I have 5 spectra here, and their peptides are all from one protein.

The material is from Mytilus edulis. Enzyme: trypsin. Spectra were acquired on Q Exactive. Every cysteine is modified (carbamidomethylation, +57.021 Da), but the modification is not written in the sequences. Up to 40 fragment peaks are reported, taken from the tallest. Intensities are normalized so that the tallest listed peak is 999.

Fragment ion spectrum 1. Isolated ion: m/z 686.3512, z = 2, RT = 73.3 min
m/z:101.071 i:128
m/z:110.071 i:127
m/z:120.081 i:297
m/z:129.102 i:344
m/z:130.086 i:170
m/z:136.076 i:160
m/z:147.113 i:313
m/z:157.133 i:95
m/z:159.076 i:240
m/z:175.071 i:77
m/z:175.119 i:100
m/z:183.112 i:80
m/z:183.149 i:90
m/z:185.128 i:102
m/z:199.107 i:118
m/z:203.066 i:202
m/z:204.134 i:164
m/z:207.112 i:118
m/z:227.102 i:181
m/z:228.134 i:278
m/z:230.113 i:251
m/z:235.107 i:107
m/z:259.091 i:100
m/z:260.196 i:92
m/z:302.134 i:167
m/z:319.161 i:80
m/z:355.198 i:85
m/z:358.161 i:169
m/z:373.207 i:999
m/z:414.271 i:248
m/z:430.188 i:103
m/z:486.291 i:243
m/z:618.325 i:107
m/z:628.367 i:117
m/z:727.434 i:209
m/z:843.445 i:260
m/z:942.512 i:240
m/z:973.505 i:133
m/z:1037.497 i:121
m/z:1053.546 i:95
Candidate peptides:
1) SDVQVEEVLPEK	99%
Labelled peaks:
| m/z | ion |
|---|---|
| 101.071 | immonium Q |
| 129.102 | y1-H2O |
| 130.086 | y1-NH3 |
| 147.113 | y1 |
| 175.071 | a2 |
| 199.107 | PE-CO internal |
| 203.066 | b2 |
| 227.102 | PE internal |
| 228.134 | VQ internal |
| 259.091 | EE internal |
| 302.134 | b3 |
| 355.198 | y3-H2O |
| 358.161 | VEE internal |
| 373.207 | y3 |
| 430.188 | b4 |
| 486.291 | y4 |
| 843.445 | y7 |
| 942.512 | y8 |
| 1053.546 | y9-NH3 |

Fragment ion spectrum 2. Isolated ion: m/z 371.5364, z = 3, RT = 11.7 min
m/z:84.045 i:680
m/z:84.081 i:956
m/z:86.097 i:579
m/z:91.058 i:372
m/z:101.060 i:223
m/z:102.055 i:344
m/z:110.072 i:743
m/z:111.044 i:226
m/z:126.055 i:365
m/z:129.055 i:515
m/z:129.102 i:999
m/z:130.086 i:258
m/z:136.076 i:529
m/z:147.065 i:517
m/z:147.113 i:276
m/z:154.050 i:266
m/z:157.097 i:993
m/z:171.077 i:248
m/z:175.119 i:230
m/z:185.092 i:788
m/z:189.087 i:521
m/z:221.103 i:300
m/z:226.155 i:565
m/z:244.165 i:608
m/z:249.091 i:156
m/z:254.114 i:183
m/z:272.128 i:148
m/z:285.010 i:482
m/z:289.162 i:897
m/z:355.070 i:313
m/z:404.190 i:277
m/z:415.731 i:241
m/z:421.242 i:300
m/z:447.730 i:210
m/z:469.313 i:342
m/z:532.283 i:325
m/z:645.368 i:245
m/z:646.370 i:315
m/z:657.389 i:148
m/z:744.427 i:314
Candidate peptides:
1) SPSPSSTPKPK	99%
Labelled peaks:
| m/z | ion |
|---|---|
| 84.081 | immonium K-NH3 |
| 129.102 | y1-H2O |
| 130.086 | y1-NH3 |
| 147.113 | y1 |
| 157.097 | a2 |
| 185.092 | b2 |
| 226.155 | y2-H2O |
| 244.165 | y2 |
| 254.114 | b3-H2O |
| 421.242 | y8²⁺ |
| 469.313 | y4 |
| 657.389 | y6 |
| 744.427 | y7 |

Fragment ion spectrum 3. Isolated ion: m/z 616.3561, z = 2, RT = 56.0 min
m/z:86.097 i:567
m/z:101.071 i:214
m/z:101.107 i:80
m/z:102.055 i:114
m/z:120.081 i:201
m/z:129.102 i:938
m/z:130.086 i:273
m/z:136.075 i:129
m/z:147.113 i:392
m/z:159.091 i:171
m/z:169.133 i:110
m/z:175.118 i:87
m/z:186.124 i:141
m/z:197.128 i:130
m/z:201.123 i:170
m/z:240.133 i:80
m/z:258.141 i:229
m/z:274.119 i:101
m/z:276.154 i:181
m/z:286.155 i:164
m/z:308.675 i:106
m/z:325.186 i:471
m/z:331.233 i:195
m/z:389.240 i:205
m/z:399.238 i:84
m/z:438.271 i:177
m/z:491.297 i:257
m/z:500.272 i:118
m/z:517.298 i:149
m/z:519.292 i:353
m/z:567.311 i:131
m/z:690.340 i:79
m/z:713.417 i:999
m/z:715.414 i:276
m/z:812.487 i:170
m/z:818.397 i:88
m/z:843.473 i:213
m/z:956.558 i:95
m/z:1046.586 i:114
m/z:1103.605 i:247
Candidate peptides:
1) KGSFVPVQLEK	99%
Labelled peaks:
| m/z | ion |
|---|---|
| 86.097 | immonium L/I |
| 101.071 | immonium Q |
| 101.107 | a1 |
| 102.055 | immonium E |
| 120.081 | immonium F |
| 129.102 | y1-H2O |
| 130.086 | y1-NH3 |
| 147.113 | y1 |
| 169.133 | VP-CO internal |
| 186.124 | b2 |
| 197.128 | VP internal |
| 258.141 | y2-H2O |
| 276.154 | y2 |
| 308.675 | b6²⁺ |
| 325.186 | PVQ internal |
| 389.240 | y3 |
| 438.271 | PVQL internal |
| 491.297 | a5 |
| 500.272 | y4-NH3 |
| 517.298 | y4 |
| 519.292 | b5 |
| 567.311 | PVQLE internal |
| 713.417 | y6 |
| 715.414 | b7 |
| 812.487 | y7 |
| 843.473 | b8 |
| 956.558 | b9 |
| 1046.586 | y9 |
| 1103.605 | y10 |

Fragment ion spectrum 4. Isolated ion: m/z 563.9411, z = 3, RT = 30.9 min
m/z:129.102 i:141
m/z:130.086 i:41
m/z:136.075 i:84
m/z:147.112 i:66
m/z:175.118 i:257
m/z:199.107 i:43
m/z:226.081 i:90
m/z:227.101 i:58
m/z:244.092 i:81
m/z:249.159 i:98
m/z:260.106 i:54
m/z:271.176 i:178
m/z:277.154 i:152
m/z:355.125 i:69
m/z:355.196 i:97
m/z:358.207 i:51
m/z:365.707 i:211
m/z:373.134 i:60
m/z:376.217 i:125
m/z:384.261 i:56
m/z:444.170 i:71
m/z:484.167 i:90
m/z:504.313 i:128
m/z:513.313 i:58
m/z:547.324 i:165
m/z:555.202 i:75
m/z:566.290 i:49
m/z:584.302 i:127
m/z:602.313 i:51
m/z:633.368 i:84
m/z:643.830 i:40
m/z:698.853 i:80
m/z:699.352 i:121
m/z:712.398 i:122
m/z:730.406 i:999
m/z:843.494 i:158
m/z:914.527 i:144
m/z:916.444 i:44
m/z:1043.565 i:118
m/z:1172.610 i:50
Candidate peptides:
1) SGMQNEEALPEKGTAK	99%
Labelled peaks:
| m/z | ion |
|---|---|
| 129.102 | y1-H2O |
| 130.086 | y1-NH3 |
| 147.112 | y1 |
| 199.107 | PE-CO internal |
| 226.081 | NE-H2O internal |
| 227.101 | PE internal |
| 244.092 | NE internal |
| 260.106 | MQ internal |
| 355.125 | NEE-H2O internal |
| 355.196 | PEK internal |
| 358.207 | y4-H2O |
| 365.707 | y7²⁺ |
| 373.134 | NEE internal |
| 376.217 | y4 |
| 444.170 | NEEA internal |
| 504.313 | y5 |
| 584.302 | PEKGTA internal |
| 643.830 | y12²⁺ |
| 698.853 | y13-H2O²⁺ |
| 699.352 | y13-NH3²⁺ |
| 712.398 | y7-H2O |
| 730.406 | y7 |
| 843.494 | y8 |
| 914.527 | y9 |
| 1043.565 | y10 |
| 1172.610 | y11 |

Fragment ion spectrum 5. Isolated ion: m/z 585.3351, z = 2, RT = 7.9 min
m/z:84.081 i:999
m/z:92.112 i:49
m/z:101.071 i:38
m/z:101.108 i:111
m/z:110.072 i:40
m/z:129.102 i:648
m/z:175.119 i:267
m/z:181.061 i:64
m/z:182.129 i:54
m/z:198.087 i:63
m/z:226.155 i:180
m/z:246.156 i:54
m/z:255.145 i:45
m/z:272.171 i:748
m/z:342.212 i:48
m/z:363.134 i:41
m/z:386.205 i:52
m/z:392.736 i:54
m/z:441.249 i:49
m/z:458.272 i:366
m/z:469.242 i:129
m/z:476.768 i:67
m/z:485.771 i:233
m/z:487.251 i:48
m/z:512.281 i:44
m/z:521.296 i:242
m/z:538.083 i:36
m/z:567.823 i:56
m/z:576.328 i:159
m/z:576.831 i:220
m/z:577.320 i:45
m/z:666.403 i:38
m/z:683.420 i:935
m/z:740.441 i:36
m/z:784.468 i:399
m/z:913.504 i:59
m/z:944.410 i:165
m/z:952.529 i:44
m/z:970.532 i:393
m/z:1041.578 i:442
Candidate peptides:
1) KAGETPKPVSR	99%
Labelled peaks:
| m/z | ion |
|---|---|
| 84.081 | immonium K-NH3 |
| 101.108 | a1 |
| 175.119 | y1 |
| 182.129 | b2-H2O |
| 226.155 | PK internal |
| 342.212 | y6²⁺ |
| 386.205 | b4 |
| 392.736 | y7²⁺ |
| 441.249 | y4-NH3 |
| 458.272 | y4 |
| 469.242 | b5-H2O |
| 476.768 | y9-H2O²⁺ |
| 485.771 | y9²⁺ |
| 487.251 | b5 |
| 512.281 | y10-H2O²⁺ |
| 521.296 | y10²⁺ |
| 576.328 | p-H2O²⁺ |
| 576.831 | p-H2O²⁺ M+1 |
| 683.420 | y6 |
| 784.468 | y7 |
| 913.504 | y8 |
| 952.529 | y9-H2O |
| 970.532 | y9 |
| 1041.578 | y10 |

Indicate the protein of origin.
LIM zinc-binding domain-containing protein (MEDL_68102, A0A8S3VFX6).

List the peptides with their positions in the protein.
SGMQNEEALPEKGTAK (254-269), SDVQVEEVLPEK (337-348), SPSPSSTPKPK (366-376), KAGETPKPVSR (618-628), KGSFVPVQLEK (655-665).

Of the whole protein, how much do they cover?
8% of the protein: 61 of 750 residues.